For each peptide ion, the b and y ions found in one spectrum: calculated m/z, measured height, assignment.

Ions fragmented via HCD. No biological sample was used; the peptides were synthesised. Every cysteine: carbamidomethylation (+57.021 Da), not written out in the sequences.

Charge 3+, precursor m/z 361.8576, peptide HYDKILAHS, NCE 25
106.050;0.19 "y1+"
243.109;0.44 "y2+"
270.661;0.09 "y5++"
301.130;0.51 "b2+"
314.146;0.35 "y3+"
329.171;0.31 "b5++"
416.156;0.31 "b3+"
427.230;1.00 "y4+"
473.753;0.14 "y8++"
489.761;0.08 "b8++"
540.314;0.20 "y5+"
544.251;0.43 "b4+"

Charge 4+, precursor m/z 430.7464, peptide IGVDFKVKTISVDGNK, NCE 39
147.113;0.47 "y1+"
171.113;0.29 "b2+"
261.156;0.31 "y2+"
270.181;0.06 "b3+"
318.177;1.00 "y3+"
385.208;0.11 "b4+"
433.204;0.99 "y4+"
445.926;0.02 "y12+++"
481.269;0.06 "y9++"
484.268;0.02 "y13+++"
494.795;0.03 "b9++"
530.803;0.01 "y10++"
532.277;0.28 "b5+"
594.851;0.08 "y11++"
619.305;0.76 "y6+"
660.372;0.03 "b6+"
668.385;0.05 "y12++"
725.899;0.05 "y13++"
732.389;0.16 "y7+"
759.440;0.01 "b7+"
833.436;0.23 "y8+"
961.531;0.16 "y9+"
988.583;0.02 "b9+"
1060.600;0.10 "y10+"

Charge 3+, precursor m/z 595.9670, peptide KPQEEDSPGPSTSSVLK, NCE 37
147.113;0.31 "y1+"
226.155;0.21 "b2+"
260.197;0.29 "y2+"
354.214;0.11 "b3+"
359.265;0.09 "y3+"
364.167;0.02 "b6++"
407.682;0.03 "b7++"
409.735;0.49 "y8++"
438.245;0.02 "y9++"
446.297;0.12 "y4+"
456.209;0.04 "b8++"
483.256;0.08 "b4+"
484.720;0.02 "b9++"
486.772;0.26 "y10++"
533.329;0.18 "y5+"
612.299;0.17 "b5+"
634.377;0.36 "y6+"
721.409;0.58 "y7+"
727.326;0.43 "b6+"
814.358;1.00 "b7+"
818.462;0.60 "y8+"
875.483;0.67 "y9+"
968.432;0.25 "b9+"
972.536;0.11 "y10+"

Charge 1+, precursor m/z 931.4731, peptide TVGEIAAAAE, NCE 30
201.123;0.50 "b2+"
258.145;0.24 "b3+"
387.187;1.00 "b4+"
500.271;0.32 "b5+"
571.309;0.27 "b6+"
642.346;0.41 "b7+"
713.383;0.40 "b8+"

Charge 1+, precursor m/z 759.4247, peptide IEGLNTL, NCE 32
132.102;0.01 "y1+"
233.150;0.08 "y2+"
243.134;0.41 "b2+"
300.155;1.00 "b3+"
347.193;0.11 "y3+"
413.239;0.11 "b4+"
517.298;0.02 "y5+"
527.282;0.09 "b5+"
628.330;0.11 "b6+"
646.341;0.03 "y6+"

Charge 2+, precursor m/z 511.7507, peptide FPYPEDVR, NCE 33
175.119;0.06 "y1+"
245.128;0.19 "b2+"
274.187;0.58 "y2+"
308.158;0.12 "y5++"
389.214;0.04 "y3+"
389.690;0.04 "y6++"
408.192;0.05 "b3+"
438.217;0.08 "y7++"
518.257;0.03 "y4+"
615.310;1.00 "y5+"
749.314;0.03 "b6+"
778.373;0.39 "y6+"
875.426;0.14 "y7+"

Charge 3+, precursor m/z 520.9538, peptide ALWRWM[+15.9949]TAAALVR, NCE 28
175.119;0.03 "y1+"
185.128;0.17 "b2+"
265.176;0.02 "y5++"
274.187;0.02 "y2+"
387.271;0.04 "y3+"
458.309;0.11 "y4+"
481.239;0.06 "b7++"
516.758;0.02 "b8++"
527.309;0.02 "b4+"
529.346;0.35 "y5+"
595.827;0.10 "y10++"
600.383;0.08 "y6+"
688.866;1.00 "y11++"
701.430;0.09 "y7+"
713.388;0.02 "b5+"
745.408;0.08 "y12++"

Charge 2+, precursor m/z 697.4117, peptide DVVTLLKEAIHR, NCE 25
175.119;0.80 "y1+"
215.103;0.35 "b2+"
312.178;0.30 "y2+"
314.171;0.22 "b3+"
415.219;0.27 "b4+"
496.299;0.29 "y4+"
528.303;0.48 "b5+"
540.830;0.70 "y9++"
590.364;0.87 "y10++"
625.342;0.87 "y5+"
639.898;0.36 "y11++"
753.437;0.97 "y6+"
866.521;1.00 "y7+"
898.524;0.31 "b8+"
979.605;0.40 "y8+"
1080.652;0.71 "y9+"
1219.704;0.26 "b11+"

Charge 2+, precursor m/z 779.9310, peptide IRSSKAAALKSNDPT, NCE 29
217.118;0.32 "y2+"
332.145;0.03 "y3+"
449.777;0.02 "b9++"
513.825;0.09 "b10++"
557.341;0.03 "b11++"
572.352;0.02 "b5+"
614.362;0.07 "b12++"
661.315;0.04 "y6+"
671.875;1.00 "b13++"
714.426;0.04 "b7+"
720.402;0.07 "b14++"
774.399;0.03 "y7+"
785.463;0.06 "b8+"
898.547;0.12 "b9+"
1026.642;0.11 "b10+"
1289.670;0.02 "y13+"
1342.744;0.18 "b13+"

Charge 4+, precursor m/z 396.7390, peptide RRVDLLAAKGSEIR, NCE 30
157.108;0.02 "b2++"
175.119;0.13 "y1+"
252.642;0.03 "y4++"
264.156;0.66 "b4++"
288.203;0.33 "y2+"
320.698;0.16 "b5++"
345.201;0.08 "y6++"
360.893;0.12 "b10+++"
377.240;0.44 "b6++"
380.719;0.03 "y7++"
389.903;0.03 "b11+++"
412.759;1.00 "b7++"
416.238;0.07 "y8++"
417.246;0.15 "y3+"
432.918;0.02 "b12+++"
448.277;0.58 "b8++"
472.780;0.03 "y9++"
476.616;0.01 "y13+++"
504.278;0.17 "y4+"
512.325;0.12 "b9++"
527.305;0.02 "b4+"
529.322;0.03 "y10++"
561.299;0.80 "y5+"
689.394;0.05 "y6+"
753.473;0.01 "b6+"
760.431;0.02 "y7+"
824.510;0.02 "b7+"
831.468;0.02 "y8+"

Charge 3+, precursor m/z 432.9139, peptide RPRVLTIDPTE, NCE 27
148.060;0.19 "y1+"
249.108;0.02 "y2+"
362.235;0.02 "b6++"
418.777;0.05 "b7++"
476.290;1.00 "b8++"
524.817;0.16 "b9++"
575.341;0.19 "b10++"